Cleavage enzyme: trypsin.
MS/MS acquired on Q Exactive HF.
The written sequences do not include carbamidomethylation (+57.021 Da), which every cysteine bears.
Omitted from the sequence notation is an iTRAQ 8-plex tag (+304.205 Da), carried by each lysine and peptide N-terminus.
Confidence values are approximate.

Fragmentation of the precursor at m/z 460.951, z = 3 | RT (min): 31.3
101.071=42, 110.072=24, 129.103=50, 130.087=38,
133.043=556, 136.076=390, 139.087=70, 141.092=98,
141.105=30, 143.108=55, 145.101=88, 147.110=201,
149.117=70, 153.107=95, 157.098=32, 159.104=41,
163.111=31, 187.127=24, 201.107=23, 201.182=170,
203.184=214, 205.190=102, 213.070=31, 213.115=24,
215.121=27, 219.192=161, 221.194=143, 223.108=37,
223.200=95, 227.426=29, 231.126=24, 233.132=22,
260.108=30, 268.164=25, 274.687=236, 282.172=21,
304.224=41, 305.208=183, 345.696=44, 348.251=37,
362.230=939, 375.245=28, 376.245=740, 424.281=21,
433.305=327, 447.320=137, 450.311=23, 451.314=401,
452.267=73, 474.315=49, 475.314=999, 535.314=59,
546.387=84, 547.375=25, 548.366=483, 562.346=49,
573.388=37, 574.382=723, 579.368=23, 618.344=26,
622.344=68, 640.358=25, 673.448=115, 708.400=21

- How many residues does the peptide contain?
  A total of 7 residues.

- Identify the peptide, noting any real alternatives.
  AVVVCPK
Assignment confidence: very high

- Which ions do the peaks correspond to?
  immonium C(cam) 133.043
y2++ 274.687
tag ion 305.208
a1 348.251
b1 376.245
y1-H2O 433.305
a2 447.320
y1 451.314
b2 475.314
a3 546.387
y2 548.366
b3 574.382
b4 673.448
y3 708.400

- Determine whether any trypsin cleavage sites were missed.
  Missed sites: 0.

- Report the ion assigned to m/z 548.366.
  m/z: 548.366 | Ion: y2 | Description: the last 2 residues (PK), charge 1+

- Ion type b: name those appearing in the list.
  b1, b2, b3 and b4.

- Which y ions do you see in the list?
  y1, y2 and y3.